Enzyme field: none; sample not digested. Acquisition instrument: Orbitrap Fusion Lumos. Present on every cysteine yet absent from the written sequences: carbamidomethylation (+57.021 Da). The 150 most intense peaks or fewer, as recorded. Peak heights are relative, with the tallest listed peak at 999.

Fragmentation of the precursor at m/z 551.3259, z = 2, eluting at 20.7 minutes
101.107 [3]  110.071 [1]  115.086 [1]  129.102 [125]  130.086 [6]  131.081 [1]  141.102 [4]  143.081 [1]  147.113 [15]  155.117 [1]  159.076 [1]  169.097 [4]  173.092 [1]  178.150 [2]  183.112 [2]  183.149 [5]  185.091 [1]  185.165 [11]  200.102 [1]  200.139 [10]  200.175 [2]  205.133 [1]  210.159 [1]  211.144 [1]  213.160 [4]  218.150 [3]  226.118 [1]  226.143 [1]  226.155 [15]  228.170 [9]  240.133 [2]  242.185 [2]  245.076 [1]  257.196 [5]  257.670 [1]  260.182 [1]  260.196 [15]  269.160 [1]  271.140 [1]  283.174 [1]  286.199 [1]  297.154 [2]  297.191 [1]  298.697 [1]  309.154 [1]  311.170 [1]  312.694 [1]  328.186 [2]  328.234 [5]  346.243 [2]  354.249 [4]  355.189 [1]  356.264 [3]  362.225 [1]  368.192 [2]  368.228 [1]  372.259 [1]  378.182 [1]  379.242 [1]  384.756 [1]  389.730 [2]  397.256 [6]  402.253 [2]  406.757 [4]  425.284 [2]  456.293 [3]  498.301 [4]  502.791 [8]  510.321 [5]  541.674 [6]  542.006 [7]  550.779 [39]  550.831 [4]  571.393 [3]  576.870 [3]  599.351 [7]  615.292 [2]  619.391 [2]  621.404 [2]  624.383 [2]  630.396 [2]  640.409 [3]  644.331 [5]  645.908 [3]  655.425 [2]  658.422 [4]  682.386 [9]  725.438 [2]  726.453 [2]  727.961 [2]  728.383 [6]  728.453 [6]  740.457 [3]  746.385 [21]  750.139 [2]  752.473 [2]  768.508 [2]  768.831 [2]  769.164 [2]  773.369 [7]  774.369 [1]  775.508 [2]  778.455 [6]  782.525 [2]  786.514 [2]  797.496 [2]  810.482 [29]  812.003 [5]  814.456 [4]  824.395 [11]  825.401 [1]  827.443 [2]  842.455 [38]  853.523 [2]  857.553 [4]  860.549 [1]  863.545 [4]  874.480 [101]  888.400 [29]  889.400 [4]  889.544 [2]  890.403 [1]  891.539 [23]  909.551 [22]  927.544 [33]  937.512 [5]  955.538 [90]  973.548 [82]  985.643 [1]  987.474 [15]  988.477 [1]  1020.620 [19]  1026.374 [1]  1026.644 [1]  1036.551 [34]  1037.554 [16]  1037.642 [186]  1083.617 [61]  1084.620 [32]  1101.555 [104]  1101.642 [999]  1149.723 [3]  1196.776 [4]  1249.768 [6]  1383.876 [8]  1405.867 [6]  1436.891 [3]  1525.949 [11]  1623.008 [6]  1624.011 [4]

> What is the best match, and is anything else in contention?
1) KVKM(+15.99)TTHLK [99%]

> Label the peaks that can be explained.
precursor at 1101.642, y1-H2O at 129.102, y7 at 874.480, b8 at 955.538, y8 at 973.548, b7 at 842.455, a8 at 927.544, y7-CH4SO at 810.482, b8-CH4SO at 891.539, y8-CH4SO at 909.551, y6 at 746.385, y2 at 260.196, y1 at 147.113, b2 at 228.170, y6-CH4SO at 682.386, y5 at 599.351, y3 at 397.256, b7-CH4SO at 778.455, y1-NH3 at 130.086, a7 at 814.456, y4 at 498.301, a1 at 101.107, b3 at 356.264, a2 at 200.175, y2-H2O at 242.185, b2-NH3 at 211.144, H immonium at 110.071, b2-H2O at 210.159, y3-H2O at 379.242

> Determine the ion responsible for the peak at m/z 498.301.
The ion y4 gives the peak at m/z 498.301; it corresponds to the last 4 residues (THLK), charge 1+.

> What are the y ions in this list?
y1, y2, y3, y4, y5, y6, y7 and y8.